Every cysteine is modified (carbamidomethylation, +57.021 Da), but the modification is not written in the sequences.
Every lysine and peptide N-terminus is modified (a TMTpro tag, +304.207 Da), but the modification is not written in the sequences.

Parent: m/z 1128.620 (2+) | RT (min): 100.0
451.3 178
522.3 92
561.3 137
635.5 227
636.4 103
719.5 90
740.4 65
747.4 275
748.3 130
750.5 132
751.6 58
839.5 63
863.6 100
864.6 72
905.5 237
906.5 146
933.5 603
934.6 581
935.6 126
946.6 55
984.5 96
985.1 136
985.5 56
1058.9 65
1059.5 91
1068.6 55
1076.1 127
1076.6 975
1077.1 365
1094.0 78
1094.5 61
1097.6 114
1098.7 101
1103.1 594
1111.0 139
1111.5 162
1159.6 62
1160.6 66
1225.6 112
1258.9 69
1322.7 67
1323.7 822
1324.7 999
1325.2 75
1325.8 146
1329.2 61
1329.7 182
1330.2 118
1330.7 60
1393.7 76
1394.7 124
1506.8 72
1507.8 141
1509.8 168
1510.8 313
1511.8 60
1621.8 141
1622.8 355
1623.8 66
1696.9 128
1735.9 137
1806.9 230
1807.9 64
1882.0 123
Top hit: AGQWWPEYALDLAK (99%)
Mods: only the fixed ones; Formula: C95[13C]14H160N20[15N]4O27; Explained intensity: 36%; Bond coverage: 10 of 13; Species: Streptomyces formicae; Residues the ladder does not order: A1-Q3, P6-E7
Identified fragments:
451.3 178 y1
522.3 92 y2
561.3 137 b3
635.5 227 y3
636.4 103 y3 M+1
719.5 90 a4
740.4 65 n/a
747.4 275 b4
748.3 130 b4 M+1
750.5 132 y4
751.6 58 y4 M+1
839.5 63 y11-H2O 2+
863.6 100 y5
864.6 72 n/a
905.5 237 a5
906.5 146 n/a
933.5 603 b5
934.6 581 n/a
935.6 126 n/a
946.6 55 n/a
984.5 96 n/a
985.1 136 n/a
985.5 56 n/a
1058.9 65 n/a
1059.5 91 n/a
1068.6 55 n/a
1076.1 127 n/a
1076.6 975 n/a
1077.1 365 n/a
1094.0 78 n/a
1094.5 61 n/a
1097.6 114 y7
1098.7 101 n/a
1103.1 594 n/a
1111.0 139 n/a
1111.5 162 n/a
1159.6 62 b7
1160.6 66 n/a
1225.6 112 n/a
1258.9 69 n/a
1322.7 67 b8
1323.7 822 y9
1324.7 999 n/a
1325.2 75 n/a
1325.8 146 n/a
1329.2 61 n/a
1329.7 182 n/a
1330.2 118 n/a
1330.7 60 n/a
1393.7 76 b9
1394.7 124 n/a
1506.8 72 b10
1507.8 141 n/a
1509.8 168 y10
1510.8 313 n/a
1511.8 60 n/a
1621.8 141 b11
1622.8 355 n/a
1623.8 66 n/a
1696.9 128 n/a
1735.9 137 n/a
1806.9 230 y12-NH3
1807.9 64 y12-NH3 M+1
1882.0 123 n/a

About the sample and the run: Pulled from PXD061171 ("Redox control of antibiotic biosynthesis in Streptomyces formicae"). Sample species: Streptomyces formicae. Experimental condition: material: whole-cell biomass; medium: SFM agar; time: 5 days growth. The proteins were cleaved with trypsin. The mass spectrometer used was Orbitrap Eclipse, with CID as the fragmentation method. Fragments were measured at unit resolution, so match them within 0.5 m/z.